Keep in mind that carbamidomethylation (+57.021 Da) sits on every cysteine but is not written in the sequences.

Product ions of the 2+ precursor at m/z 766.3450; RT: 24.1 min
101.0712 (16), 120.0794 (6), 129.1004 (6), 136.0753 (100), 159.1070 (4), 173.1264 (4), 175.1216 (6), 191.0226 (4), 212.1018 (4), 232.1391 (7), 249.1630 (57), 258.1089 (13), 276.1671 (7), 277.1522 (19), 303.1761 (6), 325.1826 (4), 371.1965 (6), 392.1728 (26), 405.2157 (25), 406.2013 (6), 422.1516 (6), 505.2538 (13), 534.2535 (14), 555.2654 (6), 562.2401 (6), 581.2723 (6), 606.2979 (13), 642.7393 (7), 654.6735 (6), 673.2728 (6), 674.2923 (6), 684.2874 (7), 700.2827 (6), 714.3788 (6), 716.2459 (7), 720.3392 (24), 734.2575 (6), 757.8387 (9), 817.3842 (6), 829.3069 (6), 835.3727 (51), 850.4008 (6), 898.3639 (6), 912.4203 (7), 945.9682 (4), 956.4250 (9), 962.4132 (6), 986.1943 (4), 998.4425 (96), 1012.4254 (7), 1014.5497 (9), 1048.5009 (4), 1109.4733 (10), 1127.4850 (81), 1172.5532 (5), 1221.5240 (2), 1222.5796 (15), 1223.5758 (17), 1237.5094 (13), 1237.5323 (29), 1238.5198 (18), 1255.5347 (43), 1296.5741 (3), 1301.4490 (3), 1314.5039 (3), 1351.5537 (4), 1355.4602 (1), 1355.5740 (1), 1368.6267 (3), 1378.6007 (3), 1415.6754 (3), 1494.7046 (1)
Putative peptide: YLQEYDNTICGR [0.99]
PTMs: only the fixed ones
Molecular formula: C65H98N18O23S
Monoisotopic mass: 1530.6773 Da
Mass error: -1.2 ppm
Matched intensity: 70%
Bonds covered: 11 of 11
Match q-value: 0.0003
Source protein: Protein MEMO1 (E6C27_scaffold82G002290, A0A5A7VGQ4)
Taxon: Cucumis melo
Precursor neutral mass: 1530.675 Da
Residues the ladder does not order: none
Annotation:
101.0712 → Imm-Q
136.0753 → Imm-Y
175.1216 → y1
232.1391 → y2
249.1630 → a2
258.1089 → internal QE
277.1522 → b2
392.1728 → y3
405.2157 → b3
505.2538 → y4
534.2535 → b4
606.2979 → y5
720.3392 → y6
757.8387 → precursor-NH3++
835.3727 → y7
998.4425 → y8
1109.4733 → y9-H2O
1127.4850 → y9
1237.5323 → y10-H2O
1238.5198 → y10-NH3
1255.5347 → y10
1368.6267 → y11

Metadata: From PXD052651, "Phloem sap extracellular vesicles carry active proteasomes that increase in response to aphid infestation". Origin (species): Cucumis melo var. momordica. The study characterises the proteome of extracellular vesicles isolated from melon phloem sap and asks how it changes in response to aphid infestation. Vesicle samples from aphid-infested and non-infested plants were analysed; each run holds two pooled samples, with two runs per condition. Sample conditions: material: phloem sap extracellular vesicles. Digestion: trypsin. Instrument | TripleTOF 5600.